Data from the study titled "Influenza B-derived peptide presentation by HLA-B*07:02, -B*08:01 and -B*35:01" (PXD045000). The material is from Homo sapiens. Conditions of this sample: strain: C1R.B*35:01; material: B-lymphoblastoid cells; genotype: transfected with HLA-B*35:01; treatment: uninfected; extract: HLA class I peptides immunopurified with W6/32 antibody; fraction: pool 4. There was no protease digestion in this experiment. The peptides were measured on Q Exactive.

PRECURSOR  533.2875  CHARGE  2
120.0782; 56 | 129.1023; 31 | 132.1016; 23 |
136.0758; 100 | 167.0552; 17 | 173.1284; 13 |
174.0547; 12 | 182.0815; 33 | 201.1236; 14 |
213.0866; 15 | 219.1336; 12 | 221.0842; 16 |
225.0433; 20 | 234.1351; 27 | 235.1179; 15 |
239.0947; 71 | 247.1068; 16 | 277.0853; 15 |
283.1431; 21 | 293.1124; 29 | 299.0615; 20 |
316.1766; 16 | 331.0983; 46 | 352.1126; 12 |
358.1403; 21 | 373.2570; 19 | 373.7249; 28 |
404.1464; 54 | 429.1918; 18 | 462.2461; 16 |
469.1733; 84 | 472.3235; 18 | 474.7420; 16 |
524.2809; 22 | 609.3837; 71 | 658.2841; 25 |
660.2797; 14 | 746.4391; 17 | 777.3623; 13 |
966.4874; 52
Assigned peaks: 373.2570: y3+ +VRV; 472.3235: y4+ +V; 609.3837: y5+ +H; 746.4391: y6+ +H; 373.7249: y6++; 474.7420: b8++; 524.2809: prec-H2O++; 120.0782: imm. F
Call: GFDHHVVRV, probability 0.99
Modifications: none | Monoisotopic mass: 1064.5516 Da | Matched intensity: 22% | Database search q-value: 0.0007 | From protein: Phosphatidylinositol 4-kinase beta (PI4KB, Q9UBF8) | Protein positions: 373-381 | Precursor neutral mass: 1064.560 Da